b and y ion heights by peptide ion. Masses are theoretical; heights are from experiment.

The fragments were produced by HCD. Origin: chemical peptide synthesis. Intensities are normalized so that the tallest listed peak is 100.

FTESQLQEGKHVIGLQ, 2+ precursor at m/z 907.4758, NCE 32
249.123 100 b(2)
378.166 27 b(3)
430.266 29 y(4)
593.257 32 b(5)
643.312 89 b(11)²⁺
692.846 99 b(12)²⁺
706.341 30 b(6)
749.388 52 b(13)²⁺
777.899 57 b(14)²⁺
851.510 51 y(8)
980.552 50 y(9)
1384.686 49 b(12)

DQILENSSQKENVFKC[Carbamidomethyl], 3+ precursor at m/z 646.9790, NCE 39
179.048 23 y(1)
244.093 100 b(2)
307.143 27 y(2)
357.177 11 b(3)
454.212 10 y(3)
553.280 2 y(4)
570.279 1 y(9)²⁺
667.323 2 y(5)
670.817 1 y(11)²⁺
796.366 2 y(6)
887.411 2 b(8)
924.461 2 y(7)
1139.551 1 y(9)
1226.583 1 y(10)

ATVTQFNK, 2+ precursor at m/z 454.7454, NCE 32
147.113 10 y(1)
173.092 41 b(2)
261.156 30 y(2)
319.169 2 y(5)²⁺
368.703 2 y(6)²⁺
408.224 43 y(3)
536.283 19 y(4)
637.330 100 y(5)
736.399 56 y(6)
837.446 7 y(7)

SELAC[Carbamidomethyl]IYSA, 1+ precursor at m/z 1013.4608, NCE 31
177.087 6 y(2)
217.082 55 b(2)
330.166 100 b(3)
340.150 8 y(3)
401.203 62 b(4)
561.234 30 b(5)
613.265 3 y(5)
674.318 8 b(6)

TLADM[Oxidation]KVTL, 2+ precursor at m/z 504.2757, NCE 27
132.102 15 y(1)
215.139 100 b(2)
233.150 38 y(2)
286.176 13 b(3)
361.691 2 y(6)²⁺
388.205 6 b(7)²⁺
397.210 15 y(7)²⁺
401.203 3 b(4)
438.728 9 b(8)²⁺
453.752 14 y(8)²⁺
460.313 7 y(4)
548.238 2 b(5)
607.348 14 y(5)
676.333 5 b(6)
722.375 21 y(6)
775.402 25 b(7)
793.412 97 y(7)
876.450 7 b(8)
906.496 3 y(8)

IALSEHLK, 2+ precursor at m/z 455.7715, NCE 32
147.113 6 y(1)
185.128 65 b(2)
260.197 7 y(2)
298.213 2 b(3)
307.169 1 y(5)²⁺
363.711 10 y(6)²⁺
397.256 28 y(3)
399.229 5 y(7)²⁺
526.298 10 y(4)
613.330 65 y(5)
651.346 19 b(6)
726.414 100 y(6)
797.452 94 y(7)